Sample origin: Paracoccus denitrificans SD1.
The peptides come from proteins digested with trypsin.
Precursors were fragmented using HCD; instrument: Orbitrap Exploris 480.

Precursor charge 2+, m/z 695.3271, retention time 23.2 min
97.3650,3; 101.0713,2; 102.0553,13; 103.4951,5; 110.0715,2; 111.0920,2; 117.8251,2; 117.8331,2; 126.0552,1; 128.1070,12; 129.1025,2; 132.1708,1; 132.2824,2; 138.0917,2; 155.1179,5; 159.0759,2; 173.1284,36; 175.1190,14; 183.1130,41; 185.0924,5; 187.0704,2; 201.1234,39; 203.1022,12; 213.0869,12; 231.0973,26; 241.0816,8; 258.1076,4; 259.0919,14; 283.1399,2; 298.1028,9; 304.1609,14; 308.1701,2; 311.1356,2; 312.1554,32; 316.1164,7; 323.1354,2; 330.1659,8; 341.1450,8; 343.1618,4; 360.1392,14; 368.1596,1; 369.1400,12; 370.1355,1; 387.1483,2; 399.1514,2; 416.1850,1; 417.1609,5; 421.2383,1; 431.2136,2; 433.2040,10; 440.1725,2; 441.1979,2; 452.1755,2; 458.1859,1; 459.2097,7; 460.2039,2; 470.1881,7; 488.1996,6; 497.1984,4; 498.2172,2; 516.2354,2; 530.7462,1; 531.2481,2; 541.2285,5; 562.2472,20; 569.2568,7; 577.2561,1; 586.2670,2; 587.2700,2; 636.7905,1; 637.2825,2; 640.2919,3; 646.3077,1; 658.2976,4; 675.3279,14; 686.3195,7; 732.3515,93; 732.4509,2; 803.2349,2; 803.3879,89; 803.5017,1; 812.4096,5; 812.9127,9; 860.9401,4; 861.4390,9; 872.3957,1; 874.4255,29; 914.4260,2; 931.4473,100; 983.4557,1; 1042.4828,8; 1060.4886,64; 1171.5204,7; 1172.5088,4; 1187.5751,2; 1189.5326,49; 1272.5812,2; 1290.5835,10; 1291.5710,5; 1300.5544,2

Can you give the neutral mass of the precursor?
A neutral mass of 1388.640 Da follows from (m/z − 1.00728) × 2.

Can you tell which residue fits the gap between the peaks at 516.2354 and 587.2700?
The distance between the peaks is 71.0346, which fits the residue mass of alanine (A), 71.0371.

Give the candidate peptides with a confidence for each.
VTEEGAAGLEEER [99%]

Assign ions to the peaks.
| m/z | ion |
|---|---|
| 175.1190 | y1 |
| 304.1609 | y2 |
| 433.2040 | y3 |
| 562.2472 | y4 |
| 675.3279 | y5 |
| 732.3515 | y6 |
| 803.3879 | y7 |
| 874.4255 | y8 |
| 931.4473 | y9 |
| 1060.4886 | y10 |
| 530.7462 | y10^2 |
| 1189.5326 | y11 |
| 1290.5835 | y12 |
| 201.1234 | b2 |
| 330.1659 | b3 |
| 459.2097 | b4 |
| 516.2354 | b5 |
| 587.2700 | b6 |
| 658.2976 | b7 |
| 914.4260 | y9-17 |
| 1042.4828 | y10-18 |
| 1171.5204 | y11-18 |
| 1172.5088 | y11-17 |
| 586.2670 | y11-18^2 |
| 1272.5812 | y12-18 |
| 636.7905 | y12-18^2 |
| 637.2825 | y12-17^2 |
| 183.1130 | b2-18 |
| 312.1554 | b3-18 |
| 441.1979 | b4-18 |
| 498.2172 | b5-18 |
| 569.2568 | b6-18 |
| 640.2919 | b7-18 |
| 173.1284 | a2 |
| 431.2136 | a4 |
| 686.3195 | prec-18^2 |
| 159.0759 | int(EG-28) |
| 187.0704 | int(EG) |
| 203.1022 | int(TE-28) |
| 213.0869 | int(TE-18) |
| 231.0973 | int(TE) |
| 241.0816 | int(EE-18) |
| 258.1076 | int(EGA) |
| 259.0919 | int(EE) |
| 298.1028 | int(EEG-18) |
| 316.1164 | int(EEG) |
| 360.1392 | int(TEE) |
| 387.1483 | int(EEGA) |
| 417.1609 | int(TEEG) |
| 102.0553 | E immonium |

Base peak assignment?
You are looking at y9 at m/z 931.4473, which corresponds to the last 9 residues (GAAGLEEER), charge 1+.

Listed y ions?
y1, y2, y3, y4, y5, y6, y7, y8, y9, y10, y11 and y12.

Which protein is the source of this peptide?
DUF808 domain-containing protein (Pden_2188, A1B436), residues 128 to 140.

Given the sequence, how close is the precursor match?
The m/z should be 695.3283 in theory, so the error is -1.7 ppm.